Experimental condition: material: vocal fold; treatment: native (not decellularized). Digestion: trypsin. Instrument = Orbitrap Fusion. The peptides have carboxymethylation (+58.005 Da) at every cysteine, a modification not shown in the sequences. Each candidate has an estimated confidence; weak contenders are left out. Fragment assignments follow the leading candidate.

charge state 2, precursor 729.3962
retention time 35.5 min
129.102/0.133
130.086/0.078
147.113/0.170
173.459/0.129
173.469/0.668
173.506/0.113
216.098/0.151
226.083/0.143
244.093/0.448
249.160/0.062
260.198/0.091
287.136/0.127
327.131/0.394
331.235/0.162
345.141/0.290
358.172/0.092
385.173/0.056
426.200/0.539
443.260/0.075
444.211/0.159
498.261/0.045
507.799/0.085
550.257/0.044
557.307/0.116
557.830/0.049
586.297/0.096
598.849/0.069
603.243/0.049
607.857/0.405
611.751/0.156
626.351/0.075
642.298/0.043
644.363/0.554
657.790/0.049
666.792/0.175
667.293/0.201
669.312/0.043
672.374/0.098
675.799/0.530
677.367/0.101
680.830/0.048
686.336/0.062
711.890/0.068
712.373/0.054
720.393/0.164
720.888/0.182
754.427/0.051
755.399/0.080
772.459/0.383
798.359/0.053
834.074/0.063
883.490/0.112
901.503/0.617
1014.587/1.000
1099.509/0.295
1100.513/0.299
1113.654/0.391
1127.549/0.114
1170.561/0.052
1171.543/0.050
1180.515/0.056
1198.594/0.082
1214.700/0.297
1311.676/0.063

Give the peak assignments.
[(147.113, "y1 +K"), (260.198, "y2 +L"), (331.235, "y3 +A"), (644.363, "y6 +PTD"), (772.459, "y7 +K"), (901.503, "y8 +E"), (1014.587, "y9 +I"), (507.799, "y9²⁺"), (1113.654, "y10 +V"), (1214.700, "y11 +T"), (607.857, "y11²⁺"), (672.374, "y12²⁺ +E"), (244.093, "b2 +NE"), (345.141, "b3 +T"), (444.211, "b4 +V"), (686.336, "b6 +IE"), (1127.549, "b10"), (1198.594, "b11 +A"), (1311.676, "b12 +L"), (129.102, "y1-H2O"), (130.086, "y1-NH3"), (626.351, "y6-H2O"), (883.490, "y8-H2O"), (598.849, "y11-H2O²⁺"), (226.083, "b2-H2O"), (327.131, "b3-H2O"), (426.200, "b4-H2O"), (669.312, "b6-NH3"), (498.261, "b9-NH3²⁺"), (216.098, "a2"), (720.393, "prec-H2O²⁺"), (720.888, "prec-NH3²⁺"), (385.173, "internal-PTDA")]

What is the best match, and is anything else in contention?
1. NETVIEKPTDALK (almost certain)
Likely interfering peptide: TGQAPGFSYTDANK, 2+, precursor 728.84. Ions: b3 287.136, b4 358.172, y7 798.359, y10 1099.509